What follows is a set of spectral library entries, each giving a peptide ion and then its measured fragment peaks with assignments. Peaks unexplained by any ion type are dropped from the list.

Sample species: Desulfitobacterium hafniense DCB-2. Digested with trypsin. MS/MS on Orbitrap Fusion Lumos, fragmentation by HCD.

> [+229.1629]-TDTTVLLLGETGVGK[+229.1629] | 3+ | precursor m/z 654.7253
860.50   1.00 b6
747.41   0.95 b5
433.30   0.83 y2
230.17   0.67 tag ion
589.39   0.48 y4
648.34   0.42 b4
973.58   0.39 b7
376.28   0.35 y1
102.06   0.23 imm. E
876.50   0.22 y7
690.44   0.21 y5
630.33   0.19 b4-H2O
532.37   0.19 y3
719.42   0.18 a5
446.25   0.11 b2
Reliability: firm

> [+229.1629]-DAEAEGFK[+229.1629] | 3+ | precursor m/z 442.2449
376.28   1.00 y1
545.28   0.98 b3
120.08   0.43 imm. F
616.32   0.40 b4
416.24   0.38 b2
580.37   0.37 y3
517.29   0.27 a3
345.20   0.23 b1
230.17   0.21 tag ion
523.35   0.19 y2
102.06   0.16 imm. E
388.24   0.15 a2
588.32   0.12 a4
745.36   0.07 b5
802.38   0.06 b6
691.40   0.06 y4-H2O
201.09   0.05 int. AE
717.37   0.04 a5
598.31   0.04 b4-H2O
262.18   0.04 y2++
527.27   0.04 b3-H2O
709.41   0.03 y4
173.09   0.03 int. AE-CO
169.06   0.02 int. EG-H2O
359.25   0.02 y1-NH3
187.07   0.02 int. EG
784.37   0.01 b6-H2O
Reliability: firm

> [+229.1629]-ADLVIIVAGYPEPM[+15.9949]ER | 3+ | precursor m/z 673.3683
741.47   1.00 b5
628.39   0.86 b4
136.08   0.60 imm. Y
710.35   0.39 y6-CH4SO
230.17   0.38 tag ion
854.56   0.37 b6
529.32   0.30 b3
484.25   0.26 y4-CH4SO
930.43   0.23 y8-CH4SO
1001.47   0.20 y9-CH4SO
175.12   0.20 y1
416.24   0.19 b2
774.35   0.17 y6
548.25   0.12 y4
600.39   0.09 a4
1101.54   0.08 y10-CH4SO M+1
301.21   0.07 b1
1100.54   0.07 y10-CH4SO
531.23   0.06 y4-NH3
1065.47   0.05 y9
994.43   0.05 y8
Reliability: firm

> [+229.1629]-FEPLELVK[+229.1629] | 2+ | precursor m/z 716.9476
230.17   1.00 tag ion
506.28   0.84 b2
927.61   0.83 y6
845.46   0.55 b5
376.28   0.54 y1
377.24   0.49 b1
478.29   0.39 a2
958.55   0.34 b6
588.43   0.31 y3
475.35   0.31 y2
349.25   0.28 a1
340.19   0.21 int. EPL
1057.62   0.17 b7
1056.65   0.16 y7
453.27   0.14 int. PLEL
817.47   0.13 a5
603.34   0.12 b3
830.56   0.09 y5
211.14   0.09 int. PL
183.15   0.08 int. PL-CO
930.55   0.07 a6
1038.64   0.06 y7-H2O
243.13   0.06 int. LE
699.46   0.04 y4-H2O
707.94   0.03 precursor-H2O++
552.34   0.03 int. PLELV
909.60   0.03 y6-H2O
120.08   0.02 imm. F
469.23   0.02 int. EPLE
1029.62   0.02 a7
356.22   0.02 int. LEL
215.14   0.02 int. LE-CO
Reliability: firm